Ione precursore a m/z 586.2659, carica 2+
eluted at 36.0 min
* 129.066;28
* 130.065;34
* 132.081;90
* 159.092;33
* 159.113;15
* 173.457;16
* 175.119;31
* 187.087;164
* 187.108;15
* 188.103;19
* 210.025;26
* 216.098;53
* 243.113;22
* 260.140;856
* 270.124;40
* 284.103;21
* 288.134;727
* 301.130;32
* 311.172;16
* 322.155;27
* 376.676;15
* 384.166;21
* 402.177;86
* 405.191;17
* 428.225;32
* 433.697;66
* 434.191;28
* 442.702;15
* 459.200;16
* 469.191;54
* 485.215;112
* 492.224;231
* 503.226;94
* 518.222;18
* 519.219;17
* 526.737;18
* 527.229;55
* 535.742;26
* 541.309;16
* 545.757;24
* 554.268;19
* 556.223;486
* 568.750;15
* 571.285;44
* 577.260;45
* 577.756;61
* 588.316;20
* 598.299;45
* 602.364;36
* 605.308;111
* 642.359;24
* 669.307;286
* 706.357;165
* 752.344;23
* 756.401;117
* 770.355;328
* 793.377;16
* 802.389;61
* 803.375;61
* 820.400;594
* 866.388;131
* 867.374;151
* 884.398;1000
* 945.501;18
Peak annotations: 175.119 is y1, 322.155 is y2, 469.191 is y3, 556.223 is y4, 669.307 is y5, 770.355 is y6, 884.398 is y7, 442.702 is y7^2, 535.742 is y8^2, 288.134 is b2, 402.177 is b3, 503.226 is b4, 405.191 is y3-CH4SO, 492.224 is y4-CH4SO, 605.308 is y5-CH4SO, 706.357 is y6-CH4SO, 752.344 is y6-H2O, 376.676 is y6-H2O^2, 820.400 is y7-CH4SO, 866.388 is y7-H2O, 867.374 is y7-NH3, 433.697 is y7-H2O^2, 434.191 is y7-NH3^2, 526.737 is y8-H2O^2, 527.229 is y8-NH3^2, 270.124 is b2-H2O, 384.166 is b3-H2O, 485.215 is b4-H2O, 598.299 is b5-H2O, 260.140 is a2, 554.268 is precursor-CH4SO^2, 577.260 is precursor-H2O^2, 577.756 is precursor-NH3^2, 188.103 is NT-CO internal, 216.098 is NT internal, 301.130 is WN internal, 159.092 is Imm-W
Proposed peptide: TWNTISM(ox)M(ox)R (0.99)
Modifications: oxidation on M7 and oxidation on M8 | Backbone bonds with an ion: 8 of 8 | Source protein: Conserved domain protein (cbdbA1368, A0A916NZY3) | Residues: 443-451 | Organism: Dehalococcoides mccartyi | Neutral mass: 1170.517 Da | Order not shown by the fragments: none

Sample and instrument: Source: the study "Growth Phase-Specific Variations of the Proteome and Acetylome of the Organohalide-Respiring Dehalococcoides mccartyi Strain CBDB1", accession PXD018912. Organism of origin: Dehalococcoides mccartyi CBDB1. Urea lysis with freeze/thaw and sonication, DTT/IAA, trypsin digestion, C18 desalting; acetyl-lysine peptides enriched with PTMScan antibody beads; nanoLC C18 100 min gradient, Orbitrap Fusion or Q Exactive HF, HCD data-dependent acquisition. Cleaved with trypsin.